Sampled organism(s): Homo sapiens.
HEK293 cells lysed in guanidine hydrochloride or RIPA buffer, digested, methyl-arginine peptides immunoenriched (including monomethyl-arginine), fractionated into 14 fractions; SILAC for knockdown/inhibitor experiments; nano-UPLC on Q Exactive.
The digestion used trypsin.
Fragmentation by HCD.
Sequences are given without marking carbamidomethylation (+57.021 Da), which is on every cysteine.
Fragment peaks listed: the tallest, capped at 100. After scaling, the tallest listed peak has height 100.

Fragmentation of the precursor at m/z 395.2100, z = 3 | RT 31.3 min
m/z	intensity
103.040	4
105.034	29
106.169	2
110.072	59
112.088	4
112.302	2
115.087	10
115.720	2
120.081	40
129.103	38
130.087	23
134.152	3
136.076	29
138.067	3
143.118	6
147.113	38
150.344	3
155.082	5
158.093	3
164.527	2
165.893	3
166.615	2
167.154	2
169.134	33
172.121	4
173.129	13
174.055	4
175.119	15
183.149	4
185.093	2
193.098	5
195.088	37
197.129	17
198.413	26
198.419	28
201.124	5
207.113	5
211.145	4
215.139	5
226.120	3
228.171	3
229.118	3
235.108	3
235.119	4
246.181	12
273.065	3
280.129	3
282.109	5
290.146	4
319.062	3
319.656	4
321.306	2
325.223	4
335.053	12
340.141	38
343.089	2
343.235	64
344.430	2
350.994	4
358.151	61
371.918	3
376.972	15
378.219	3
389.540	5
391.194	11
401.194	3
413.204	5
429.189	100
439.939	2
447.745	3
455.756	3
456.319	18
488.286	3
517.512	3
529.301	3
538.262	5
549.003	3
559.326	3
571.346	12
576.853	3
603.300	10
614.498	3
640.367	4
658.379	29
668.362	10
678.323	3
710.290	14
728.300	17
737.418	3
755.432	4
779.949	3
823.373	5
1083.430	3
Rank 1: HGYAPSDLPVK
Certainty: very high, 99%
Theoretical neutral mass: 1182.6033 Da
Precursor error: +4.1 ppm
Intensity explained: 66%
Cleavages seen: 9 of 10
Taxon: Homo sapiens
Residues the ladder does not order: H1-G2
Labelled peaks:
110.072	Imm-H
129.103	y1-H2O
130.087	y1-NH3
136.076	Imm-Y
147.113	y1
169.134	PV-CO internal
172.121	y3^2
183.149	LP-CO internal
185.093	PS internal
195.088	b2
197.129	PV internal
201.124	DL-CO internal
207.113	YA-CO internal
211.145	LP internal
228.171	y2-H2O
229.118	DL internal
235.108	YA internal
246.181	y2
325.223	y3-H2O
340.141	b3-H2O
343.235	y3
358.151	b3
378.219	y7^2
401.194	a4
413.204	PSDL internal
429.189	b4
456.319	y4
571.346	y5
640.367	y6-H2O
658.379	y6
710.290	b7-H2O
728.300	b7
737.418	y7-H2O
755.432	y7
823.373	b8-H2O